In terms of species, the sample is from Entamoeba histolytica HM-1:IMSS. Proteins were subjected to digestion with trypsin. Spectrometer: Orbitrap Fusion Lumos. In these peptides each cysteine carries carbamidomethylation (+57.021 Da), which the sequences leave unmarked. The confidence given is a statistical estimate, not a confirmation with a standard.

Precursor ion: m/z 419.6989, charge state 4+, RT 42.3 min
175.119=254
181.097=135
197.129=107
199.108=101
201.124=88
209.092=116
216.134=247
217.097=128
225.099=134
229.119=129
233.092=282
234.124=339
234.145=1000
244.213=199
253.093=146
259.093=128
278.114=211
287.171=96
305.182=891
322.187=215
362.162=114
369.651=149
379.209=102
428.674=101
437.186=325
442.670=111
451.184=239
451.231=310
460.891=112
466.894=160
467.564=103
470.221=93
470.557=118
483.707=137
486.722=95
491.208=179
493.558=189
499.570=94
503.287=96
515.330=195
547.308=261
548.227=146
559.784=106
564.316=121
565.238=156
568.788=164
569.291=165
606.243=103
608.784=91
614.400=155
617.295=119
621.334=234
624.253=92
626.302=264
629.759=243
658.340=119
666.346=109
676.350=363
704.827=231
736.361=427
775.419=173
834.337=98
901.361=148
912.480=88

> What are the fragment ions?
{"y2": 234.15, "y3": 305.18, "y5": 547.31, "y6": 676.35, "y7": 775.42, "y8": 912.48, "y10++": 568.79, "y11++": 626.30, "y12+++": 466.89, "b2": 278.11, "b7": 901.36, "b7++": 451.18, "b9++": 565.24, "b10++": 629.76, "y2-H2O": 216.13, "y3-H2O": 287.17, "y4-NH3++": 201.12, "y6-H2O": 658.34, "y7-H2O++": 379.21, "y10-H2O++": 559.78, "y11-H2O++": 617.30, "b7-NH3++": 442.67, "int HS": 225.10, "int VE": 229.12, "int DH": 253.09, "int EE": 259.09, "y10++ M+1": 569.29}

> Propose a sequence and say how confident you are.
- YNFDHSHVEEIASK, probability 99%

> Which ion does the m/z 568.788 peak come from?
That peak, m/z 568.788, is y10++: the last 10 residues (HSHVEEIASK), charge 2+.

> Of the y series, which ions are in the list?
y2, y3, y5, y6, y7, y8, y10, y11 and y12.

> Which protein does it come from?
Alcohol dehydrogenase, putative (EHI_125950, C4LVY0), residues 345 to 358.